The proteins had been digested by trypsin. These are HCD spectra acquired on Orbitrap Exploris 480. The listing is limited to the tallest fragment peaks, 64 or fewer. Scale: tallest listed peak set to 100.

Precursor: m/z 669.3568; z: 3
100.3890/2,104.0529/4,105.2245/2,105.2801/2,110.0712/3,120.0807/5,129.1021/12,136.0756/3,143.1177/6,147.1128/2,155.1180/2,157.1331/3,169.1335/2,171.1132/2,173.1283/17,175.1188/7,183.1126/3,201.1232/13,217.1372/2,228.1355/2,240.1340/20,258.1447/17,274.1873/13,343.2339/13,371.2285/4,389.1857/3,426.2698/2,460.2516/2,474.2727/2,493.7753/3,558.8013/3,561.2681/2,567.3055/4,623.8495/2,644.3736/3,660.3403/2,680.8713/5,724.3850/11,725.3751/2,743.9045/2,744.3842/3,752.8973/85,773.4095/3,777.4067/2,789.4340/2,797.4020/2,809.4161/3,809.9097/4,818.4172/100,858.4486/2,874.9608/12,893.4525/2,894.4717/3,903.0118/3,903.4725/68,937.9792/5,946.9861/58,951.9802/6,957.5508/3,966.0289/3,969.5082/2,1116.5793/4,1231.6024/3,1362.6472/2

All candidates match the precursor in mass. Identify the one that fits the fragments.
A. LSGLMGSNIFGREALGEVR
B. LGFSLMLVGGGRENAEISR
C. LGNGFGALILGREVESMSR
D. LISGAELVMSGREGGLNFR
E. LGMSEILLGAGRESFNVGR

Candidate A. Matched fragment ions of the b and y series: 18 for A, 3 for B, 3 for C, 4 for D and 5 for E.

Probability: 99%
Peak labels: 104.0529 (imm. M), 120.0807 (imm. F), 143.1177 (internal-GL-CO), 171.1132 (internal-GL), 173.1283 (a2), 175.1188 (y1), 183.1126 (b2-H2O), 201.1232 (b2), 228.1355 (internal-NI), 240.1340 (b3-H2O), 258.1447 (b3), 274.1873 (y2), 343.2339 (a4), 371.2285 (b4), 389.1857 (internal-SGLM), 460.2516 (y4), 493.7753 (y9 2+), 567.3055 (y10 2+), 623.8495 (y11 2+), 644.3736 (y6), 680.8713 (y12 2+), 724.3850 (y13 2+), 744.3842 (y14-NH3 2+), 752.8973 (y14 2+), 773.4095 (y7), 809.4161 (y15-H2O 2+), 809.9097 (y15-NH3 2+), 818.4172 (y15 2+), 874.9608 (y16 2+), 894.4717 (y17-H2O 2+), 903.4725 (y17 2+), 937.9792 (y18-H2O 2+), 946.9861 (y18 2+), 969.5082 (y9-NH3), 1116.5793 (y10-NH3)